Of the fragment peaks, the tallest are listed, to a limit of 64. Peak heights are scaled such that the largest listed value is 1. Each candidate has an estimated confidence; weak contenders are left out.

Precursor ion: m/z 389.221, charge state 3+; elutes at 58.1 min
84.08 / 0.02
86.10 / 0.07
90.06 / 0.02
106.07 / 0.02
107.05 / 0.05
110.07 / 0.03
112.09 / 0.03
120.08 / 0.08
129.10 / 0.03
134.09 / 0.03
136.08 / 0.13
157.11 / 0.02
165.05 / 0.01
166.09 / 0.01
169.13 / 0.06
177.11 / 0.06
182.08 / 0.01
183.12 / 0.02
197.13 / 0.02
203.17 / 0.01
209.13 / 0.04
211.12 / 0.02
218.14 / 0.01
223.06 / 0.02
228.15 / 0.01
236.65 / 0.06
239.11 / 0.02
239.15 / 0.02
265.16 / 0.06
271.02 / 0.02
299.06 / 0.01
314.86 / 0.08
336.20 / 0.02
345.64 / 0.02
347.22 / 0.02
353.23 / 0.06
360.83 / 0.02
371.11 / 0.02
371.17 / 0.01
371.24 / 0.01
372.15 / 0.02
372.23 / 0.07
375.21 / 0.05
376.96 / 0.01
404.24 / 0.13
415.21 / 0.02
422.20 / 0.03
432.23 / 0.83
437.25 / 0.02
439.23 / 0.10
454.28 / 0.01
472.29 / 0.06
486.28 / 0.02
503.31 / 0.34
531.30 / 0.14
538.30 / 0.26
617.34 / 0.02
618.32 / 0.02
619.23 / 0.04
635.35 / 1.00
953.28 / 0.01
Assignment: RAFGVPVRTY - almost certain
Molecular formula: C54H84N16O13
Calculated mass: 1164.6404 Da
Intensity explained: 76%
Cleavages seen: 7 of 9
From protein: Cyclin-dependent kinase 2 (CDK2, P24941)
Position in protein: 150-159
Measured neutral mass: 1164.641 Da
Order not fixed by the main ion series: R1-A2, R8-T9
Fragment matches: 112.09 is Imm-R-NH3, 120.08 is Imm-F, 136.08 is Imm-Y, 169.13 is int. VP-CO, 182.08 is y1, 197.13 is int. VP, 211.12 is b2-NH3, 228.15 is b2, 347.22 is a3, 353.23 is int. PVR, 375.21 is b3, 404.24 is a4, 415.21 is b4-NH3, 422.20 is y3-NH3, 432.23 is b4, 439.23 is y3, 454.28 is int. PVRT, 503.31 is a5, 531.30 is b5, 538.30 is y4, 617.34 is y5-H2O, 618.32 is y5-NH3, 635.35 is y5

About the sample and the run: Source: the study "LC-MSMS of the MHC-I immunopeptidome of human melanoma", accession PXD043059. The sample material stems from Homo sapiens. Recorded for this sample: extract: MHC class I immunoprecipitated peptides. Measurement was carried out with no protease digestion. Which instrument? orbitrap.